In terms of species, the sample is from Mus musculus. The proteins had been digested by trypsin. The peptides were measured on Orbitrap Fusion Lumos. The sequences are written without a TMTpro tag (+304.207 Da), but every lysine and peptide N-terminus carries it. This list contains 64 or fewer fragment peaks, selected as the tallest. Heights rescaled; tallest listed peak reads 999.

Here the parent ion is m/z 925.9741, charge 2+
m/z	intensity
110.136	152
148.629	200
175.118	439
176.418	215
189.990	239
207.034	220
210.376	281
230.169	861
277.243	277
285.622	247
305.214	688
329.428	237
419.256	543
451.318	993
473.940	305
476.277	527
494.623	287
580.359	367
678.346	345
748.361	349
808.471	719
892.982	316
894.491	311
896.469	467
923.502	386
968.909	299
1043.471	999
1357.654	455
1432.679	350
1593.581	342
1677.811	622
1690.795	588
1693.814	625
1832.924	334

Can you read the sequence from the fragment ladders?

Precursor neutral mass is 1849.934 Da (m/z 925.9741, charge state 2+).

y series | from C-terminus | start H2O + H+ (19.018):
y1 451.318: +432.300 = K(+304.21)
y2 580.359: +129.041 = E
y4 808.471: +228.112 = a mass that would fit D + L/I, or E + V, or M + P
y5 923.502: +115.031 = D
y? 1432.679: +509.177 = a gap that this step does not resolve
The gap from the last y ion to the whole peptide (MH+) is 418.26, which corresponds to N with the terminal +304.21

b series read N-terminus first; origin at a proton (1.007):
b1 419.256: +418.249 = N with the terminal +304.21
b2 476.277: +57.021 = G
b? 678.346: +202.069 = a mass that would fit A + M, or C + V, or D + S
b? 1043.471: +365.125 = a gap that this step does not resolve

Given the precursor mass, the b ion at 678.346 and the y ion at 923.502 break bonds that are 250.10 apart: a mass that would fit S + Y

Together the steps give NG{202.069}{250.10}D{228.112}EK, with each open stretch written as its mass.

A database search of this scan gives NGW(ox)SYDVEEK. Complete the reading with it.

Gap 202.069 -> W(ox) (202.074)
Gap 250.10 -> SY (250.095)
Gap 228.112 -> VE (228.111)
Calculated mass 1849.934 Da; observed 1849.934 Da.

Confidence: 0.90
Peak assignments:
mz,ion
451.318,y1
580.359,y2
808.471,y4
923.502,y5
1432.679,y9
419.256,b1
476.277,b2
678.346,b3
1043.471,b6
1357.654,y8-18
748.361,b4-17
305.214,cleaved tag